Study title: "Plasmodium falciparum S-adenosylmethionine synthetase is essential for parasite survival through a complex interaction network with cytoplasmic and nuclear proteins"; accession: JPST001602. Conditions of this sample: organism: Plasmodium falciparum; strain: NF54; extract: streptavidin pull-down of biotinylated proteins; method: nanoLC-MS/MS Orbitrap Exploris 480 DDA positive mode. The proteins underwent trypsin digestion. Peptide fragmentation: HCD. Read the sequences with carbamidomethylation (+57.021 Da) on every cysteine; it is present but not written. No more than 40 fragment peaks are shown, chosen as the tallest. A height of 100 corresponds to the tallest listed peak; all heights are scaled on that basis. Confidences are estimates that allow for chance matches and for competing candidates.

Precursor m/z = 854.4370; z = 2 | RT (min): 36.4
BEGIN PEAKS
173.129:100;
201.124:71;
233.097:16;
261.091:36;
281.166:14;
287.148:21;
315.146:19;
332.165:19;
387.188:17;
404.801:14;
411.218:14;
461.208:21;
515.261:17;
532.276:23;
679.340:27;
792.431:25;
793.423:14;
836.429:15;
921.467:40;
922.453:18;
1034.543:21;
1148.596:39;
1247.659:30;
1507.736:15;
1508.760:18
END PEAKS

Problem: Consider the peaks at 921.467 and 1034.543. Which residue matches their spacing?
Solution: Gap: 113.076 | Match: leucine or isoleucine (L/I) | Residue mass: 113.084

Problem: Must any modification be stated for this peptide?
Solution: No, none.

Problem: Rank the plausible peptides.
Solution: TVMEVNLELFQQEK [99%]

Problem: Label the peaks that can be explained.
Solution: 532.276 y4, 679.340 y5, 792.431 y6, 921.467 y7, 1034.543 y8, 1148.596 y9, 1247.659 y10, 1507.736 y12, 201.124 b2, 332.165 b3, 461.208 b4, 387.188 y3-NH3, 173.129 a2, 233.097 internal ME-CO, 261.091 internal ME

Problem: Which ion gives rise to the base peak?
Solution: Assignment for m/z 173.129: a2, i.e. the first 2 residues (TV), charge 1+, minus CO.

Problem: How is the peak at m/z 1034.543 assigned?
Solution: The peak at m/z 1034.543 belongs to y8, i.e. the last 8 residues (LELFQQEK), charge 1+.